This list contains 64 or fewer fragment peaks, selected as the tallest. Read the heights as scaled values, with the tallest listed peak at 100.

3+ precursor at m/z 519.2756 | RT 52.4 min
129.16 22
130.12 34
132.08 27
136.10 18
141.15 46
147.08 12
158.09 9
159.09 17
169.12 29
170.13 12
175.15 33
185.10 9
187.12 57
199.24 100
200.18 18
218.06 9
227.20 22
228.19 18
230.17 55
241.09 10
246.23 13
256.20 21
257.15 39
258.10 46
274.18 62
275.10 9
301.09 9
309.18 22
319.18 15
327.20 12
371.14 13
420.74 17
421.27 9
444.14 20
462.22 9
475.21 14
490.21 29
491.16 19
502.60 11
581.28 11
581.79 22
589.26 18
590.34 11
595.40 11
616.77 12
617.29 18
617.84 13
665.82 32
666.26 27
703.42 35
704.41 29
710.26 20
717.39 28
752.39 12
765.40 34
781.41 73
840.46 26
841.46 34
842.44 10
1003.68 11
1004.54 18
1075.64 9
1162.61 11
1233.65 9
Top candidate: IIPASAYHNVSEVR (99%)
Mods: none
Precursor mass error: -6.7 ppm
Explained intensity: 35%
Backbone bonds with an ion: 10 of 13
Protein: Band 7 domain-containing protein (AB1Y20_005314, A0AB34J5H4)
Position in protein: 168-181
Stretches of unproven order: S5-A6, S11-E12
Identified fragments:
175.15	y1
274.18	y2
490.21	y4
589.26	y5
703.42	y6
840.46	y7
420.74	y7++
502.60	y8++
581.28	y10++
617.29	y11++
665.82	y12++
444.14	y12+++
227.20	b2
158.09	y1-NH3
256.20	y2-H2O
257.15	y2-NH3
199.24	a2
136.10	imm. Y

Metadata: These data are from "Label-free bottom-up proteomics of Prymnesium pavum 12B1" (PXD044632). Species: Prymnesium parvum. Cleavage enzyme: trypsin. Fragmentation: HCD; instrument: Orbitrap Fusion. Expect fragment mass errors of up to 0.5 m/z.